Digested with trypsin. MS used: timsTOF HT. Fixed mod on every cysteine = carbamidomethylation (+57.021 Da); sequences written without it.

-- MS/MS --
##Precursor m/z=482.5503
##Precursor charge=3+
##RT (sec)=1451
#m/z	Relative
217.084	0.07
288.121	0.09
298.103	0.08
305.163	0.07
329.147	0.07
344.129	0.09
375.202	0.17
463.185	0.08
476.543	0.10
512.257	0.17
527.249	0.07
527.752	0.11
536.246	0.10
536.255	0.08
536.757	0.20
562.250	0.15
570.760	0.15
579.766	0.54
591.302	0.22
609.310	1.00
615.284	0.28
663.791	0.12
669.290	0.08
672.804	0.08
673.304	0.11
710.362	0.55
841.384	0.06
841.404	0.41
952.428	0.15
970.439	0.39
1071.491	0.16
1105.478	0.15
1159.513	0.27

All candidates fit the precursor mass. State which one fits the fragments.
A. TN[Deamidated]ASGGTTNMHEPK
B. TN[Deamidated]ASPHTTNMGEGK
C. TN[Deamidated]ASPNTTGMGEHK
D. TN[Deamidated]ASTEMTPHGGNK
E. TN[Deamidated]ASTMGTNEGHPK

D, sequence TN[Deamidated]ASTEMTPHGGNK.

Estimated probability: 99%
Fragment assignments: 217.084 = b2, 288.121 = b3, 305.163 = y6++, 375.202 = y4, 463.185 = int(TEMT), 476.543 = parent-H2O+++, 512.257 = y5, 527.249 = y10-H2O++, 536.246 = y10++, 570.760 = y11-H2O++, 579.766 = y11++, 609.310 = y6, 615.284 = y12++, 663.791 = y13-H2O++, 672.804 = y13++, 673.304 = y13++ isotope, 710.362 = y7, 841.404 = y8, 952.428 = y9-H2O, 970.439 = y9, 1071.491 = y10